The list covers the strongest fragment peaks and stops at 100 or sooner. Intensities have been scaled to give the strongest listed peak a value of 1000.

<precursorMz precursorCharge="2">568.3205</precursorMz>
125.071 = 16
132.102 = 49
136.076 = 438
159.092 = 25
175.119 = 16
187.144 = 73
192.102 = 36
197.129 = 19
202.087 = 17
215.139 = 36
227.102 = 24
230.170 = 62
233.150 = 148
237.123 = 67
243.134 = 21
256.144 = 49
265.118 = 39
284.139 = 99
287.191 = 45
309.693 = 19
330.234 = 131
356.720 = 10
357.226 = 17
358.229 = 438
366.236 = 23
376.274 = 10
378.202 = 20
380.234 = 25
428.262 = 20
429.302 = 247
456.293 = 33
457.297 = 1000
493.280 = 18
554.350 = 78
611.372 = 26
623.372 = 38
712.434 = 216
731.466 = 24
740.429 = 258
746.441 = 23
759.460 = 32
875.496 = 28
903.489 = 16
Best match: (tmt)-GAVPWYTI
Certainty: 0.99
Molecular formula: C53[13C]4H83N10[15N]O13 | Precursor mass error: -1.0 ppm | Intensity explained: 87% | Measured neutral mass: 1134.626 Da | Peptide ends: one end was not made by the enzyme | Residues whose order the peaks leave open: none
Annotated peaks: b(3) (457.297), immonium Y (136.076), b(2) (358.229), b(5) (740.429), a(3) (429.302), a(5) (712.434), y(2) (233.150), a(2) (330.234), internal PW (284.139), b(4) (554.350), internal YT-28 (237.123), whole tag (230.170), y(1) (132.102), internal PW-28 (256.144), b(1) (287.191), internal YT (265.118), y(2)-18 (215.139), a(6) (875.496), immonium W (159.092), y(3)-18 (378.202), internal VP (197.129), b(6) (903.489)

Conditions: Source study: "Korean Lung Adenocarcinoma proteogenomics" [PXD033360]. Sample organism: Homo sapiens. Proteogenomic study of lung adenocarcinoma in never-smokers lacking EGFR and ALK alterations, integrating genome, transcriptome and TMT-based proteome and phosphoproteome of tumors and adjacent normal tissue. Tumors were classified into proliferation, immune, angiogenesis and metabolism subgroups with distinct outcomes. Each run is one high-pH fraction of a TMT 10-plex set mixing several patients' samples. The sample: material: lung tissue; clinical group: never-smoker lung adenocarcinoma without EGFR or ALK alteration; extract: tryptic peptides, high-pH reversed-phase fraction, global proteome; fraction: 12. Proteins were digested with trypsin. The instrument in this experiment was Q Exactive; ions were fragmented by HCD.